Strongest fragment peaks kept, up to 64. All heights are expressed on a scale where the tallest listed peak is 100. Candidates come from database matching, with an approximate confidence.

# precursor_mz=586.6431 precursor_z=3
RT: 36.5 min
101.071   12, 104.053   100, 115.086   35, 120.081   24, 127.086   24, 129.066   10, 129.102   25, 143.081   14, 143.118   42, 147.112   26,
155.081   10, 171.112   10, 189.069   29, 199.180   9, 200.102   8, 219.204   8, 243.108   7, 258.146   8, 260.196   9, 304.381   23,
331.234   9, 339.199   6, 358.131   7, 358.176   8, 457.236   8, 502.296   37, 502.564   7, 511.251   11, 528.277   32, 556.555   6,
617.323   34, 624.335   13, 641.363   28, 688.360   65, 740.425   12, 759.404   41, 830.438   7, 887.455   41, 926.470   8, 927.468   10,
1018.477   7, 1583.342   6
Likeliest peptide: AVDK[+43.0058]AIVMGAAADGNALK
Confidence in the match: 85%
Other possibilities: [+43.0058]-AVDKAIVMGAAADGNALK, probability 5%
Same sequence; the site is what is uncertain.
Elemental formula: C74H128N22O25S
Theoretical neutral mass: 1756.9142 Da
Intensity explained: 80%
Bonds covered: 14 of 17
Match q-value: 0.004
Source protein: Peridinin-chlorophyll a-binding protein (PCP, A0A2U8YM09)
Residues: 259-276
Order not shown by the fragments: A1-V2, D3-K4, G14-N15
Marked peaks (best match):
101.071   12 internal GA-CO, 104.053   100 imm M, 115.086   35 internal AA-CO, 120.081   24 none, 127.086   24 none, 129.066   10 internal GA, 129.102   25 y1-H2O, 143.081   14 internal AA, 143.118   42 a2, 147.112   26 y1,
155.081   10 none, 171.112   10 b2, 189.069   29 internal MG, 199.180   9 none, 200.102   8 internal GAA, 219.204   8 none, 243.108   7 internal GNA, 258.146   8 a3, 260.196   9 y2, 304.381   23 none,
331.234   9 y3, 339.199   6 none, 358.131   7 none, 358.176   8 none, 457.236   8 b4, 502.296   37 y5, 502.564   7 none, 511.251   11 b5-NH3, 528.277   32 b5, 556.555   6 none,
617.323   34 y6, 624.335   13 b6-NH3, 641.363   28 b6, 688.360   65 y7, 740.425   12 b7, 759.404   41 y8, 830.438   7 y9, 887.455   41 y10, 926.470   8 none, 927.468   10 none,
1018.477   7 none, 1583.342   6 none

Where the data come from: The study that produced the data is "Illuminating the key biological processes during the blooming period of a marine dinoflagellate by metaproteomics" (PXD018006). Sample species: Prorocentrum donghaiense. Sample conditions: material: cells (field phytoplankton); setting: coastal sea, dinoflagellate bloom area; extract: tryptic peptides, high-pH reversed-phase fraction. The proteins were cleaved with trypsin. Data were collected with HCD fragmentation on Q Exactive HF.